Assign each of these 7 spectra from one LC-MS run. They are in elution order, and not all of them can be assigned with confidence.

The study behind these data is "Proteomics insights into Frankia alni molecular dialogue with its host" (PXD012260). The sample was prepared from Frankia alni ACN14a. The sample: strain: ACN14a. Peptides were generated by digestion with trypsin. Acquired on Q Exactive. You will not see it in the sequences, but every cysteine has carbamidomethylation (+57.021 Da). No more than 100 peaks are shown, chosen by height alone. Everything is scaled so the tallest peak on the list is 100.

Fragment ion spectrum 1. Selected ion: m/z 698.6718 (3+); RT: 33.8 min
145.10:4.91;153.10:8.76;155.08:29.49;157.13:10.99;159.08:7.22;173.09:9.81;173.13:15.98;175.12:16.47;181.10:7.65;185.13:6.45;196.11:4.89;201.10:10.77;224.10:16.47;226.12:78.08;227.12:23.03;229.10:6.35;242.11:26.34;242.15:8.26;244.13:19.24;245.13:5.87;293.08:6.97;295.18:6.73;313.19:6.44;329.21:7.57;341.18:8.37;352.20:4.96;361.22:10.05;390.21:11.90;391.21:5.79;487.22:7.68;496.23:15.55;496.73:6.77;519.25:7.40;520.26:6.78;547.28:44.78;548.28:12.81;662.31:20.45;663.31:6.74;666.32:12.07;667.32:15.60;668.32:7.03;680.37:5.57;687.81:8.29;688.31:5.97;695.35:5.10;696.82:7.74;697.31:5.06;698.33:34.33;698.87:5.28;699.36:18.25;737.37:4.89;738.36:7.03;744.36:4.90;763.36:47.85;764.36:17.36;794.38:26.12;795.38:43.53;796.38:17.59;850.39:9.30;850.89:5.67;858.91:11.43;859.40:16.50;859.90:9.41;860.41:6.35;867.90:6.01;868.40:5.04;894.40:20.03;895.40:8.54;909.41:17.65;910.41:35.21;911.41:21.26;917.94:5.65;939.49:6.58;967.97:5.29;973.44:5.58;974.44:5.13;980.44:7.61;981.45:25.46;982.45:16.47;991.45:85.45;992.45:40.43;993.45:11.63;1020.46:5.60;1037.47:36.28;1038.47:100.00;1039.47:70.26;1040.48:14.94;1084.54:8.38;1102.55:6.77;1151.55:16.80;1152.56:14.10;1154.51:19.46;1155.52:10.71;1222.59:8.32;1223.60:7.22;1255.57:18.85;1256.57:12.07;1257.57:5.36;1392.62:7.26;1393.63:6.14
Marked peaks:
175.12,y1
361.22,y3
547.28,y5
662.31,y6
763.36,y7
894.40,y8
991.45,y9
496.23,y9++
1154.51,y10
1255.57,y11
1392.62,y12
696.82,y12++
867.90,y15++
967.97,y17++
159.08,b2
939.49,b9
1102.55,b10
910.41,b17++
973.44,y9-H2O
487.22,y9-H2O++
687.81,y12-H2O++
858.91,y15-H2O++
859.40,y15-NH3++
242.11,b3-H2O
341.18,b4-H2O
1084.54,b10-H2O
201.10,PM-CO internal
229.10,PM internal
352.20,TLH internal
496.73,y9++ isotope
548.28,y5 isotope
663.31,y6 isotope
688.31,y12-H2O++ isotope
697.31,y12++ isotope
764.36,y7 isotope
859.90,y15-NH3++ isotope
868.40,y15++ isotope
895.40,y8 isotope
974.44,y9-H2O isotope
992.45,y9 isotope
993.45,y9 2nd isotope
1155.52,y10 isotope
1256.57,y11 isotope
1257.57,y11 2nd isotope
1393.63,y12 isotope
Proposed sequence: GTTVQTLHTYPMTDGESVR at M+1 0.99
Calculated monoisotopic mass: 2091.9895 Da; From protein: Penicillin-binding protein transpeptidase domain-containing protein (FRAAL5852, Q0RDI5); Protein's organism: Frankia alni

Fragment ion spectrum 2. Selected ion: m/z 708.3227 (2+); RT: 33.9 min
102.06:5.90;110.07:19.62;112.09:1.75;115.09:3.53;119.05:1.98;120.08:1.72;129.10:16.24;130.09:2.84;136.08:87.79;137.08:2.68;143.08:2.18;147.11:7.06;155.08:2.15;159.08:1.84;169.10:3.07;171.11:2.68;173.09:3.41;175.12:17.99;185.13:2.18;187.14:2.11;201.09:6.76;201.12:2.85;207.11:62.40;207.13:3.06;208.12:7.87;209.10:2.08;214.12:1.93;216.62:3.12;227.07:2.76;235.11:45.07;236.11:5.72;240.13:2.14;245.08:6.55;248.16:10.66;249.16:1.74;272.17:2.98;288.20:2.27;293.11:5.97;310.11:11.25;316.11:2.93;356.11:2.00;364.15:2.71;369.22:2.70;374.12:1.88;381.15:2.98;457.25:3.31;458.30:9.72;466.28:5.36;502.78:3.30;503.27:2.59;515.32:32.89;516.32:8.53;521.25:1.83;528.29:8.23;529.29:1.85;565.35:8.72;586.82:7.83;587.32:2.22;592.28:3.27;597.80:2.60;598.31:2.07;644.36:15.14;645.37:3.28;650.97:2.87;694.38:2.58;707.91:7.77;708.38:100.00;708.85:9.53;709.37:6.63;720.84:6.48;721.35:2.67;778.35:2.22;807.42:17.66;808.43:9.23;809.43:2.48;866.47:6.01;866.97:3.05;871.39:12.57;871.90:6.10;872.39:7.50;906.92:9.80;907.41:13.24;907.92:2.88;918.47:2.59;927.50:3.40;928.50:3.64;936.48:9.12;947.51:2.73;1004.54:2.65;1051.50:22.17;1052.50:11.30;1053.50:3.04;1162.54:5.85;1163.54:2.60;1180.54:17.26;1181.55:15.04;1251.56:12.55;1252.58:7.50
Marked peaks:
147.11,y1
248.16,y2
458.30,y4
515.32,y5
644.36,y6
807.42,y7
936.48,y8
1051.50,y9
1180.54,y10
1251.56,y11
235.11,b2
364.15,b3
129.10,y1-H2O
130.09,y1-NH3
918.47,y8-H2O
1162.54,y10-H2O
207.11,a2
155.08,GP internal
173.09,AE-CO internal
201.09,AE internal
227.07,ED-H2O internal
245.08,ED internal
293.11,EY internal
316.11,AED internal
356.11,EDE-H2O internal
369.22,GPLT internal
374.12,EDE internal
102.06,immonium E
136.08,immonium Y
137.08,immonium Y isotope
208.12,a2 isotope
236.11,b2 isotope
249.16,y2 isotope
516.32,y5 isotope
645.37,y6 isotope
808.43,y7 isotope
809.43,y7 2nd isotope
1052.50,y9 isotope
1053.50,y9 2nd isotope
1163.54,y10-H2O isotope
1181.55,y10 isotope
Proposed sequence: YAEDEYEGPLTK at M+1 0.99
Calculated monoisotopic mass: 1413.6300 Da; From protein: Endolytic murein transglycosylase (mltG, Q0RF67); Protein's organism: Frankia alni

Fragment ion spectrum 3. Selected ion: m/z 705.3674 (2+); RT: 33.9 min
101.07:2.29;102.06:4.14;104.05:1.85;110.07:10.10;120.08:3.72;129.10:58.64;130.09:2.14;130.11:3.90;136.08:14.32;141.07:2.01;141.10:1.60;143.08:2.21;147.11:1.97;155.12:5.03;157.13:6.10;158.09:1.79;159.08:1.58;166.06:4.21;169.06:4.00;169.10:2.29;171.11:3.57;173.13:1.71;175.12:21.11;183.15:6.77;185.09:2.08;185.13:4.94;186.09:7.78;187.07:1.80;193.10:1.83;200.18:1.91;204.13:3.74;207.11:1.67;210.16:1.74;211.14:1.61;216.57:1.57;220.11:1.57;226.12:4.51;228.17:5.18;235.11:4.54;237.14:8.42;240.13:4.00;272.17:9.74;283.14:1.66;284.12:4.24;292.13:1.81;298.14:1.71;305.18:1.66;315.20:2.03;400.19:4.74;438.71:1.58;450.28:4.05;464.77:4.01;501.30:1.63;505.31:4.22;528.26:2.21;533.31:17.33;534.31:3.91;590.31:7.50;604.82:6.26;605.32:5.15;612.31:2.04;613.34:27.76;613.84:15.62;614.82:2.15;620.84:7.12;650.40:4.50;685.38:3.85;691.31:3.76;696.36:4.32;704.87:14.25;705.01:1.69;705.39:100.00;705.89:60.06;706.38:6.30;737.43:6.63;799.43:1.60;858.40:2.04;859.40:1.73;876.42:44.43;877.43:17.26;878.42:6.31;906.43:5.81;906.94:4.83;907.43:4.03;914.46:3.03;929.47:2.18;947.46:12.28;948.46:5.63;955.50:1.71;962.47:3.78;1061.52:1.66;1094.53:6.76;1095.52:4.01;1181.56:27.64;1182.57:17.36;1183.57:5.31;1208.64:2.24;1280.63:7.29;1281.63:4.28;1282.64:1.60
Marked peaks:
175.12,y1
947.46,y9
1094.53,y10
1181.56,y11
1280.63,y12
228.17,b2
315.20,b3
533.31,b5
876.42,b8
158.09,y1-NH3
210.16,b2-H2O
211.14,b2-NH3
613.34,b6-NH3
200.18,a2
505.31,a5
696.36,precursor-NH3++
704.87,precursor++
104.05,immonium M
120.08,immonium F
534.31,b5 isotope
877.43,b8 isotope
948.46,y9 isotope
1095.52,y10 isotope
1182.57,y11 isotope
1183.57,y11 2nd isotope
1281.63,y12 isotope
1282.64,y12 2nd isotope
Proposed sequence: KVSFAPMDTAVSR at M+1 0.99
Calculated monoisotopic mass: 1407.7180 Da; From protein: YbaK/aminoacyl-tRNA synthetase-associated domain-containing protein (FRAAL6385, Q0RC21); Protein's organism: Frankia alni

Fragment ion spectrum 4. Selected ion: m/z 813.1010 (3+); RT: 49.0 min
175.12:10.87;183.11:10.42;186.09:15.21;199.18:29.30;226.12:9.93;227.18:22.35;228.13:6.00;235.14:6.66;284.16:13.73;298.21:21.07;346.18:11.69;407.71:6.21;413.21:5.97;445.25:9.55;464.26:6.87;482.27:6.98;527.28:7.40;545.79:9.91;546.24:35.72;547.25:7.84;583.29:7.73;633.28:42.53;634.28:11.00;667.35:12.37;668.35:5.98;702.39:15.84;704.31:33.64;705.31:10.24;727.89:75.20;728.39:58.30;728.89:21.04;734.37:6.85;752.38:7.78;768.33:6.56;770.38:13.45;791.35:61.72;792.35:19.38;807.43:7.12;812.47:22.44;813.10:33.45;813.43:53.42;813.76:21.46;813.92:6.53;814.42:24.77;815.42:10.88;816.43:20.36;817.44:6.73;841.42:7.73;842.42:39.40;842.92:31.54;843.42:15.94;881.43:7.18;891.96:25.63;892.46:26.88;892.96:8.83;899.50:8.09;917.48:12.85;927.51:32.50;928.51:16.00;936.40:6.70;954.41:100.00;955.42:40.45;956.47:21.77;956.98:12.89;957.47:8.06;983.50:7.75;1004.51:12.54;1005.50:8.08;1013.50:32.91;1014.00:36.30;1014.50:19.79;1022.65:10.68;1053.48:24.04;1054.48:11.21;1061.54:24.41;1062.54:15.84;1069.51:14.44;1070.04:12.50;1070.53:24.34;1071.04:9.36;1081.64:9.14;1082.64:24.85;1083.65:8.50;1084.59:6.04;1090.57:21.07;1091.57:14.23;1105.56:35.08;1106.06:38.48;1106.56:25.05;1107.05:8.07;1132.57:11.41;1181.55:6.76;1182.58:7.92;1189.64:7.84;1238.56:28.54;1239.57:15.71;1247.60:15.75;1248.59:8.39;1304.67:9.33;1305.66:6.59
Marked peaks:
175.12,y1
983.50,y9
727.89,y13++
842.42,y16++
891.96,y17++
956.47,y18++
1013.50,y19++
1070.04,y20++
1105.56,y21++
227.18,b2
298.21,b3
1061.54,y20-NH3++
199.18,a2
728.39,y13++ isotope
728.89,y13++ 2nd isotope
842.92,y16++ isotope
843.42,y16++ 2nd isotope
892.46,y17++ isotope
892.96,y17++ 2nd isotope
956.98,y18++ isotope
957.47,y18++ 2nd isotope
1014.00,y19++ isotope
1014.50,y19++ 2nd isotope
1106.06,y21++ isotope
1106.56,y21++ 2nd isotope
1107.05,y21++ 3rd isotope
Proposed sequence: LIALNEVGGDPARFPAFTTGHPR at M+1 0.90
Calculated monoisotopic mass: 2435.2710 Da; From protein: Maltooligosyl trehalose synthase ((1, 4)-alpha-D-glucan 1-alpha-D-glucosylmutase) (treY, Q0RNX0); Protein's organism: Frankia alni

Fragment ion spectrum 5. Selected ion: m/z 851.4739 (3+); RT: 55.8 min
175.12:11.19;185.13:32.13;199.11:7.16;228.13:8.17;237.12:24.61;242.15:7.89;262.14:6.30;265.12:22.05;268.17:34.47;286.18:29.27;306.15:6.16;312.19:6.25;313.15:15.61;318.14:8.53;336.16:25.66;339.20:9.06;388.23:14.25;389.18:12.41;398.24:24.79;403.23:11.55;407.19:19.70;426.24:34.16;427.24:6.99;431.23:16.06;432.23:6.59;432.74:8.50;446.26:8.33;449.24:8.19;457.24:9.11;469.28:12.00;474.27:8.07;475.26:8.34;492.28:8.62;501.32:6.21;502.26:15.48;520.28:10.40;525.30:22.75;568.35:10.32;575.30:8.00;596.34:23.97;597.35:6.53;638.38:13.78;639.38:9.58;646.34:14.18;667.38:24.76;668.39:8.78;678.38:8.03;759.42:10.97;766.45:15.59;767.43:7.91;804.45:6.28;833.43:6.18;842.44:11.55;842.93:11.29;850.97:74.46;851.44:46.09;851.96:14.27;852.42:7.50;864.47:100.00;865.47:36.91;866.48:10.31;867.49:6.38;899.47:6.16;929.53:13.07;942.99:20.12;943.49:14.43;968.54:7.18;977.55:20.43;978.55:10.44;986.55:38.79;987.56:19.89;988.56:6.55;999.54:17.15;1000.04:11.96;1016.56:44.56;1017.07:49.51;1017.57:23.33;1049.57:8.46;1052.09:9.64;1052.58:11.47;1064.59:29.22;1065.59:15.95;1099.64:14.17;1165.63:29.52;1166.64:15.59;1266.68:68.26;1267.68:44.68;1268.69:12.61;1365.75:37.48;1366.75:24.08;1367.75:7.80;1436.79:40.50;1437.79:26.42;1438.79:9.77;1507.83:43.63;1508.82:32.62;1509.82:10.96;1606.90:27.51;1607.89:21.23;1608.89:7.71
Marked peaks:
175.12,y1
388.23,y4
501.32,y5
638.38,y6
864.47,y8
432.74,y8++
977.55,y9
1064.59,y10
1165.63,y11
1266.68,y12
1365.75,y13
1436.79,y14
1507.83,y15
1606.90,y16
1016.56,y21++
1052.09,y22++
185.13,b2
286.18,b3
449.24,b4
520.28,b5
268.17,b3-H2O
431.23,b4-H2O
502.26,b5-H2O
492.28,a5
199.11,PT internal
228.13,GGI internal
237.12,TY-CO internal
242.15,VAA internal
265.12,TY internal
313.15,PTGG internal
318.14,TYA-H2O internal
336.16,TYA internal
426.24,PTGGI internal
525.30,PTGGIV internal
427.24,PTGGI internal isotope
432.23,b4-H2O isotope
639.38,y6 isotope
865.47,y8 isotope
866.48,y8 2nd isotope
867.49,y8 3rd isotope
978.55,y9 isotope
1017.07,y21++ isotope
1017.57,y21++ 2nd isotope
1052.58,y22++ isotope
1065.59,y10 isotope
1166.64,y11 isotope
1267.68,y12 isotope
1268.69,y12 2nd isotope
1366.75,y13 isotope
1367.75,y13 2nd isotope
1437.79,y14 isotope
1438.79,y14 2nd isotope
1508.82,y15 isotope
1509.82,y15 2nd isotope
1607.89,y16 isotope
1608.89,y16 2nd isotope
Proposed sequence: ALTYAPTGGIVAAVTTSLPEHIGGVR at M+1 0.99
Calculated monoisotopic mass: 2550.3806 Da; From protein: Trehalase (FRAAL4527, Q0RH64); Protein's organism: Frankia alni

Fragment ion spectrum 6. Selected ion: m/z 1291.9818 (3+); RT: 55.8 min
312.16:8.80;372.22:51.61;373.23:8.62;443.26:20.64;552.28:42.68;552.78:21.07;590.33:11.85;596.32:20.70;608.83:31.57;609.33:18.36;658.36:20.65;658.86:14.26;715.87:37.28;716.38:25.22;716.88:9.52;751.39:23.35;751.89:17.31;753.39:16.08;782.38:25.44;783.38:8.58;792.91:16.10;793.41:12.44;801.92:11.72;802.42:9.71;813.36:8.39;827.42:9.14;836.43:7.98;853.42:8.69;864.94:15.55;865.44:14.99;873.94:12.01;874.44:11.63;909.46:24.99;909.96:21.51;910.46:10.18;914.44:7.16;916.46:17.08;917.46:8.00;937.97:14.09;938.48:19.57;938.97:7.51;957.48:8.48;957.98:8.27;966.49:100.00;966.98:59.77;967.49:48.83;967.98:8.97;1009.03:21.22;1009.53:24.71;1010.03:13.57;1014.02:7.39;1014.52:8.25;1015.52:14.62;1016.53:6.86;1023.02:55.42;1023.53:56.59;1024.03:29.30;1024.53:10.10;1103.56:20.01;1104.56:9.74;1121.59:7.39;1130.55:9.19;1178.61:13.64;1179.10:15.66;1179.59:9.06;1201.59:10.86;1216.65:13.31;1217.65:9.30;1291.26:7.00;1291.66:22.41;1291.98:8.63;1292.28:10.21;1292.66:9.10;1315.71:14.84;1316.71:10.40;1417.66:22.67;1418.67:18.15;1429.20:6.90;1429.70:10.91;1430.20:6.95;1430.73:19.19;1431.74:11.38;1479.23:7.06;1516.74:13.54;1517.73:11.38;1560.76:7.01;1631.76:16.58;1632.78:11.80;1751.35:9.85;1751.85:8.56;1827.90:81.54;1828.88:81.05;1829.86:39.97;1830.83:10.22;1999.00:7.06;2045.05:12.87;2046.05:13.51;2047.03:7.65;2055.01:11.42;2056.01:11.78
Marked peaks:
372.22,y3
443.26,y4
590.33,y5
753.39,y6
916.46,y7
1015.52,y8
1130.55,y9
1201.59,y10
1417.66,y12
1516.74,y13
1631.76,y14
1827.90,y16
914.44,y16++
2055.01,y19
596.32,b6
782.38,b8
853.42,b9
966.49,b10
1103.56,b11
552.28,b11++
1216.65,b12
608.83,b12++
1315.71,b13
658.36,b13++
1430.73,b14
715.87,b14++
751.39,b15++
801.92,b16++
873.94,b18++
909.46,b19++
937.97,b20++
2045.05,b22
1023.02,b22++
1178.61,b25++
1429.20,b30++
1751.35,y35-H2O++
792.91,b16-H2O++
836.43,b17-H2O++
864.94,b18-H2O++
957.48,b21-H2O++
1014.02,b22-H2O++
312.16,PVD internal
373.23,y3 isotope
552.78,b11++ isotope
609.33,b12++ isotope
658.86,b13++ isotope
716.38,b14++ isotope
716.88,b14++ 2nd isotope
751.89,b15++ isotope
783.38,b8 isotope
793.41,b16-H2O++ isotope
802.42,b16++ isotope
865.44,b18-H2O++ isotope
874.44,b18++ isotope
909.96,b19++ isotope
910.46,b19++ 2nd isotope
917.46,y7 isotope
938.48,b20++ isotope
957.98,b21-H2O++ isotope
967.49,b10 isotope
1014.52,b22-H2O++ isotope
1016.53,y8 isotope
1023.53,b22++ isotope
1024.03,b22++ 2nd isotope
1024.53,b22++ 3rd isotope
1104.56,b11 isotope
1179.10,b25++ isotope
1179.59,b25++ 2nd isotope
1217.65,b12 isotope
1316.71,b13 isotope
1418.67,y12 isotope
1429.70,b30++ isotope
1430.20,b30++ 2nd isotope
1431.74,b14 isotope
1517.73,y13 isotope
1632.78,y14 isotope
1751.85,y35-H2O++ isotope
2046.05,b22 isotope
2047.03,b22 2nd isotope
2056.01,y19 isotope
Proposed sequence: RPVGADADALHLVDATSGAGGLPVDVSEADVYYFAPQK at M+2 0.99
Calculated monoisotopic mass: 3870.9064 Da; From protein: Phosphoserine aminotransferase (serC, Q0RUF0); Protein's organism: Frankia alni

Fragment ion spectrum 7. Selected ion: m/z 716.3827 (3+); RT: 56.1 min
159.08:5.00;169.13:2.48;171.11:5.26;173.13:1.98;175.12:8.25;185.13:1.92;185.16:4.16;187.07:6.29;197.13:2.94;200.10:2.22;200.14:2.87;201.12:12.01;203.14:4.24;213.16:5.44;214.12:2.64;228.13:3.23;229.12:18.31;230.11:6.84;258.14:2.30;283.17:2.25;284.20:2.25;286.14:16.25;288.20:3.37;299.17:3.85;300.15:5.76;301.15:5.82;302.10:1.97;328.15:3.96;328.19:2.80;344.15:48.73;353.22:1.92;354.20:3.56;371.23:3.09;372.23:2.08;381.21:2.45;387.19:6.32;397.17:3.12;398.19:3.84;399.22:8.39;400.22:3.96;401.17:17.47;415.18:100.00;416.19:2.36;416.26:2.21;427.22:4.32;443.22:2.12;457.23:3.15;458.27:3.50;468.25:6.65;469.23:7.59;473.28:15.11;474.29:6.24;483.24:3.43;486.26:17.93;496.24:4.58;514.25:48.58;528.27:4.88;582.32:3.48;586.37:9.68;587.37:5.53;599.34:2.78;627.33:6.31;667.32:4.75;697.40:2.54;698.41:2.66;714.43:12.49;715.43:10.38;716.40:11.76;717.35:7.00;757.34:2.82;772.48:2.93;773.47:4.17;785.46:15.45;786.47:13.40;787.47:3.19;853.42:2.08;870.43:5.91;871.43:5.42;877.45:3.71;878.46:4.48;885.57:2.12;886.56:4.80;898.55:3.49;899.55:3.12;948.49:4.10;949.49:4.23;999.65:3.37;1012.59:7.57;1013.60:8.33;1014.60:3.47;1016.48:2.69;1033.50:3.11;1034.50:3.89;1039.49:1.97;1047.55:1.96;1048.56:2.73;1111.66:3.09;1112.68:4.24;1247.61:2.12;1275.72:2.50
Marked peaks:
175.12,y1
288.20,y2
416.26,y3
473.28,y4
586.37,y5
714.43,y6
785.46,y7
898.55,y8
1012.59,y9
1111.66,y10
159.08,b2
230.11,b3
301.15,b4
400.22,b5
757.34,b9
870.43,b10
1033.50,b11
697.40,y6-NH3
372.23,a5
474.29,y4 isotope
587.37,y5 isotope
715.43,y6 isotope
786.47,y7 isotope
787.47,y7 2nd isotope
871.43,b10 isotope
899.55,y8 isotope
1013.60,y9 isotope
1014.60,y9 2nd isotope
1034.50,b11 isotope
Proposed sequence: TGAAVGGENLYVNLAQIGQIR at M+3 0.75 / TGAAVGGENLYVN[Deamidated]LAQIGQIR at M+2 0.10 / TGAAVGGEN[Deamidated]LYVNLAQIGQIR at M+2 0.05
Deamidation and a 13C precursor both add about 1 Da.
From protein: Tellurium resistance protein terA (Partial) (terA, Q0RDE9); Protein's organism: Frankia alni